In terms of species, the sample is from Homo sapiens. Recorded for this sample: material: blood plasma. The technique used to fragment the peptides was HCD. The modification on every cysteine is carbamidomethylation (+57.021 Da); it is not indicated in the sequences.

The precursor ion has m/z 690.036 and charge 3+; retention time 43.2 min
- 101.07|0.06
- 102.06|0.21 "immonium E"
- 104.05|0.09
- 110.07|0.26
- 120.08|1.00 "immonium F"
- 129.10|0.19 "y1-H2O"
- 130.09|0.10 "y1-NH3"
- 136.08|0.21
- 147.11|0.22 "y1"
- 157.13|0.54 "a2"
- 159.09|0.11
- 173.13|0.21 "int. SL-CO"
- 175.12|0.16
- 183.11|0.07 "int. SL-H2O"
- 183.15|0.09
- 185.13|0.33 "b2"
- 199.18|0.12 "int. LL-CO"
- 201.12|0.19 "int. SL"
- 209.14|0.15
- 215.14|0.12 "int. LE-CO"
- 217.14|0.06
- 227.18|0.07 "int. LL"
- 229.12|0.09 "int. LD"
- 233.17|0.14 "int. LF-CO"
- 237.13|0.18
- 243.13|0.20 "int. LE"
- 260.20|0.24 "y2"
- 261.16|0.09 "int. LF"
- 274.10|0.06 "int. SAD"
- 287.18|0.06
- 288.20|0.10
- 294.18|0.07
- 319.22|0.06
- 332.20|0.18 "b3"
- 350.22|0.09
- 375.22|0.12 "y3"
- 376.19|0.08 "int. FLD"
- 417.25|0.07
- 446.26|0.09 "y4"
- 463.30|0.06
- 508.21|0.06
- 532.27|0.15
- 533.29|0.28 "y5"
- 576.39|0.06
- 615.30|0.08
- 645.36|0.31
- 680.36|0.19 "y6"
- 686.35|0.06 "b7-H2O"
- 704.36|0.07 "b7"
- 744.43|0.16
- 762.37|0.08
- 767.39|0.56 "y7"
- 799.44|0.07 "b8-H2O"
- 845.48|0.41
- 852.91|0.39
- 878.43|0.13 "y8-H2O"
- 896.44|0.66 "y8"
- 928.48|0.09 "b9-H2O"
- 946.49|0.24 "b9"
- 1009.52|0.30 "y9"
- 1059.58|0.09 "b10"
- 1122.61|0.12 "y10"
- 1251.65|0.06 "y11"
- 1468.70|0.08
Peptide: ALFLDGSLELLESFSADIK 99%
Matched intensity: 67%
Protein match: Corticosteroid-binding globulin (SERPINA6, P08185)
Protein positions: 130-148
Protein's organism: Homo sapiens
Neutral mass: 2067.086 Da
Residues the ladder does not order: A1-L2, L4-S7